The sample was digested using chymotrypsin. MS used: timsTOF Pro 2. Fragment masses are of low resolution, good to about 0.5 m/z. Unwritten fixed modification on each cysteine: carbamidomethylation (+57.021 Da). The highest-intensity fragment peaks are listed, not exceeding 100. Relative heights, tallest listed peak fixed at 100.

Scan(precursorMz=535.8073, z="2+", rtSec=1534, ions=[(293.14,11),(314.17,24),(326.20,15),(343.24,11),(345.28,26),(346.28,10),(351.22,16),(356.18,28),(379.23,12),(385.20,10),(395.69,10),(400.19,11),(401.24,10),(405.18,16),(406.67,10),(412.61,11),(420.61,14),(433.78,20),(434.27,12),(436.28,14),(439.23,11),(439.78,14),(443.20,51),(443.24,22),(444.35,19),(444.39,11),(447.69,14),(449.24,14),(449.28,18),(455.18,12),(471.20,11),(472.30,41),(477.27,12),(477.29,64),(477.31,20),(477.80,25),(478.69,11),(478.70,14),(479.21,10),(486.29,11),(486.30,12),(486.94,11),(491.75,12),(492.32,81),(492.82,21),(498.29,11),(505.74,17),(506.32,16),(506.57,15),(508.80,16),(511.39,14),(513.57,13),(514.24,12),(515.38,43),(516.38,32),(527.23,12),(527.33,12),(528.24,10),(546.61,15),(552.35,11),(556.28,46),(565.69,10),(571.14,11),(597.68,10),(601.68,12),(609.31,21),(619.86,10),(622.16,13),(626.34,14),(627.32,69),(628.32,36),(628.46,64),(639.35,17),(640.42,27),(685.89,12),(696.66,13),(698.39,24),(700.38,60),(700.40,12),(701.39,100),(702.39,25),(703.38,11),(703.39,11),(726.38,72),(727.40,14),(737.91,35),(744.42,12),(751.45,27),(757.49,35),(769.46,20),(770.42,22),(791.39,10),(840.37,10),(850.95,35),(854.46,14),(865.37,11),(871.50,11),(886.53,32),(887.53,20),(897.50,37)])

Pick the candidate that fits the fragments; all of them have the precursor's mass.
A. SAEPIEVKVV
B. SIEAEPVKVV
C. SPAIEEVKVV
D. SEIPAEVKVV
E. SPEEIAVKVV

The answer is SPEEIAVKVV, option E.

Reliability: 0.99
Interpreted peaks: 492.32 -> y9(2+); 726.38 -> b7; 627.32 -> b6; 477.29 -> b9(2+); 628.46 -> y6; 443.20 -> b4; 556.28 -> b5; 515.38 -> y5; 757.49 -> y7; 886.53 -> y8; 345.28 -> y3; 314.17 -> b3; 609.31 -> b6-H2O; 887.53 -> y8 isotope; 444.35 -> y4; 727.40 -> b7 isotope; 854.46 -> b8